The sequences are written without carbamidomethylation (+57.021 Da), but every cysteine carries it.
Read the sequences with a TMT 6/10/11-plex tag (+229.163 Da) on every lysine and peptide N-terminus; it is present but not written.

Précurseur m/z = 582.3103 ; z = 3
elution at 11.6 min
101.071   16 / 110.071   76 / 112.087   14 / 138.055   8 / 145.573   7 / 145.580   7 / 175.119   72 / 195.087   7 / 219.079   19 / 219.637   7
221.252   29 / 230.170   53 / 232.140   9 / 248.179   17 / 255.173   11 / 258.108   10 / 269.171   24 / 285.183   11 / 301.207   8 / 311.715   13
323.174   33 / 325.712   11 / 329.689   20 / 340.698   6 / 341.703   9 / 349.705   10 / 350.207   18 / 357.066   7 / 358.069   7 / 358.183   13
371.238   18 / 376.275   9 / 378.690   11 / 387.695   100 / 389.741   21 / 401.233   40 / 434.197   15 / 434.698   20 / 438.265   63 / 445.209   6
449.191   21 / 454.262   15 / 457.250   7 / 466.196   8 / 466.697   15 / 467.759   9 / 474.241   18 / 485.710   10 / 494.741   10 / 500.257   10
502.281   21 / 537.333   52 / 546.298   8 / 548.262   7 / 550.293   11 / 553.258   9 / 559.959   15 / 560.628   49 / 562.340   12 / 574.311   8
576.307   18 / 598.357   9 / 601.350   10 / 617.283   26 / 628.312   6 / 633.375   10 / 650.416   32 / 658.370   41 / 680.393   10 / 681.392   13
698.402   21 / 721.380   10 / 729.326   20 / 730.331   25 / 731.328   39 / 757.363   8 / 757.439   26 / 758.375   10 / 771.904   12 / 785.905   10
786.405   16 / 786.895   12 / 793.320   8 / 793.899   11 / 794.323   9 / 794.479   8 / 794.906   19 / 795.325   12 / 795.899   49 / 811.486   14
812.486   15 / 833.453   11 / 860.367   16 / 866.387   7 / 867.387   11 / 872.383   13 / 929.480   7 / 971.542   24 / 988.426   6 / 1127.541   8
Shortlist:
- SGQVGVVDEQGRER - firm
Molecular formula: C68[13C]4H122N23[15N]O26 | Monoisotopic mass: 1743.9067 Da | Mass error: +1.4 ppm | Intensity explained: 30% | Backbone bonds with an ion: 9 of 13 | Source protein: DNA-directed RNA polymerase subunit beta' (rpoC, A0A6P1ZI03) | Protein positions: 973-986 | Order not shown by the fragments: S1-Q3, Q10-R12
Annotation: 101.071 [Imm-Q], 112.087 [Imm-R-NH3], 175.119 [y(1)+], 230.170 [intact tag], 323.174 [y(5)++], 378.690 [y(6)-H2O++], 387.695 [y(6)++], 445.209 [y(7)++], 494.741 [y(8)++], 500.257 [y(4)-NH3+], 502.281 [b(3)+], 576.307 [precursor-H2O+++], 601.350 [b(4)+], 628.312 [y(5)-NH3+], 658.370 [b(5)+], 721.380 [b(12)++], 757.363 [y(6)-NH3+], 757.439 [b(6)+], 785.905 [b(13)++], 786.405 [b(13)++ isotope], 872.383 [y(7)-NH3+], 971.542 [b(8)+], 1127.541 [y(10)-NH3+]
Further peaks fit a co-eluting peptide: GNPVTIHGM[Oxidation]DNGQR [z=3] - 401.233 [b(2)+], 474.241 [y(4)+], 698.402 [b(5)+], 793.320 [y(7)+], 811.486 [b(6)+]

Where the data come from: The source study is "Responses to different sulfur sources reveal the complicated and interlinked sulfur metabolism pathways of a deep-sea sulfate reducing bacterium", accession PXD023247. The sample was taken from Oceanidesulfovibrio marinus. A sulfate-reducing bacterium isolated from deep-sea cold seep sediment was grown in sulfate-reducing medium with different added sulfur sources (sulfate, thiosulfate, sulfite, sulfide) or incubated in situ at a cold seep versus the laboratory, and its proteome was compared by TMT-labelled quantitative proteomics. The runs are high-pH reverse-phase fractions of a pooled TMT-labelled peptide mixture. Sample conditions: run type: fraction series; strain: CS1; material: cells. Cleaved with trypsin. The spectra come from Q Exactive Plus, and fragmentation was by HCD.